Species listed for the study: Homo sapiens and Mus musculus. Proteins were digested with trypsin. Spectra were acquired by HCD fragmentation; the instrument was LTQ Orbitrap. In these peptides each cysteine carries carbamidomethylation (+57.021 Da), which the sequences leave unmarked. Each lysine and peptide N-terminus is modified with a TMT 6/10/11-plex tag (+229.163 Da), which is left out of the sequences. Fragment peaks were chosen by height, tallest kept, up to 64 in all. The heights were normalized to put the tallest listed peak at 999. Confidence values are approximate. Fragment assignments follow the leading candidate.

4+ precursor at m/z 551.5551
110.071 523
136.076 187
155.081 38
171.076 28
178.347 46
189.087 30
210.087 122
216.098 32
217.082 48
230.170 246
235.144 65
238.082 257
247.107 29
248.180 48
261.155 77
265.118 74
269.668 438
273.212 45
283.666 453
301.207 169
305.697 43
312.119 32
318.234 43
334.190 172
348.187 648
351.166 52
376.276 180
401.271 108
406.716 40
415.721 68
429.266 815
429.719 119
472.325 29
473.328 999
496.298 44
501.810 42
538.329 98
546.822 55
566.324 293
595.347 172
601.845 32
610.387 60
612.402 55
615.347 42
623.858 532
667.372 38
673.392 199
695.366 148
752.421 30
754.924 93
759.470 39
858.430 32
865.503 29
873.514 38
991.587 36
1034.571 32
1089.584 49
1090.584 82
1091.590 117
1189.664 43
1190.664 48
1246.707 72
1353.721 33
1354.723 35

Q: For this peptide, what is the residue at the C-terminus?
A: Lysine (K).

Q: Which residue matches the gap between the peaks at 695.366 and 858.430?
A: Observed 163.064, residue mass 163.063, matched to tyrosine (Y).

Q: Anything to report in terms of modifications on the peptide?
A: No modification to report.

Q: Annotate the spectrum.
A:
imm. H	110.071
imm. Y	136.076
int. GP	155.081
int. TN	216.098
whole tag	230.170
a1	273.212
b3++	283.666
b1	301.207
b4++	348.187
y1	376.276
a2	401.271
b2	429.266
b5++	429.719
y2	473.328
y6++	496.298
a3	538.329
y7++	546.822
b3	566.324
y8++	595.347
y3-NH3	612.402
y9-NH3++	615.347
y9++	623.858
a4	667.372
y10++	673.392
b4	695.366
y11++	754.924
y4-NH3	759.470
b5	858.430
y5-NH3	873.514
y6	991.587
y9	1246.707

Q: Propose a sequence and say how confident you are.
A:
- AQHEYVGPTTNFRPK (prob. 99%)

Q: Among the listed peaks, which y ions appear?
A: y1, y2, y6, y7, y8, y9, y10 and y11.